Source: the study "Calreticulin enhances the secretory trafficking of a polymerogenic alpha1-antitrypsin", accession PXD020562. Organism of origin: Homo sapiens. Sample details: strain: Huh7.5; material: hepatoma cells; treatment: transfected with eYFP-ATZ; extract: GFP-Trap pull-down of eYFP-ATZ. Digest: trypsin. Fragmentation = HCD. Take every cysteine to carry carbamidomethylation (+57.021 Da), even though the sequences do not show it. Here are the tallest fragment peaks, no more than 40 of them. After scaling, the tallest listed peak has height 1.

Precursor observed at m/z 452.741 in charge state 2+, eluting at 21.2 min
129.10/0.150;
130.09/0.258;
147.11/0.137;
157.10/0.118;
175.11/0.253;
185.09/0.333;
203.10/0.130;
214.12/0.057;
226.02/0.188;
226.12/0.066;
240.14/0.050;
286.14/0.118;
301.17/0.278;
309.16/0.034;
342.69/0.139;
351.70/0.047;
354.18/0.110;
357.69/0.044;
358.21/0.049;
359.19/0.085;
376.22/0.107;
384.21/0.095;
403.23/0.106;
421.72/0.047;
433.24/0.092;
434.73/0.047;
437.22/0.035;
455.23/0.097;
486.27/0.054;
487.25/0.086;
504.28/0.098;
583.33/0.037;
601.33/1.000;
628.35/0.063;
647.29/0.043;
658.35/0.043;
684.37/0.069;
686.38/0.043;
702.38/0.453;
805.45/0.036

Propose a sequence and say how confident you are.
TTTPQQTK [0.99]

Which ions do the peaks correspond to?
147.11 → y1+
376.22 → y3+
504.28 → y4+
601.33 → y5+
301.17 → y5++
702.38 → y6+
351.70 → y6++
203.10 → b2+
129.10 → y1-H2O+
130.09 → y1-NH3+
358.21 → y3-H2O+
359.19 → y3-NH3+
486.27 → y4-H2O+
487.25 → y4-NH3+
684.37 → y6-H2O+
342.69 → y6-H2O++
185.09 → b2-H2O+
286.14 → b3-H2O+
175.11 → a2+
226.12 → internal PQ
354.18 → internal PQQ
455.23 → internal TPQQ

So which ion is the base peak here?
The annotation at m/z 601.33 is y5+, which stands for the last 5 residues (PQQTK), charge 1+.

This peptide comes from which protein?
Methionine--tRNA ligase, cytoplasmic (MARS1, P56192), residues 357 to 364.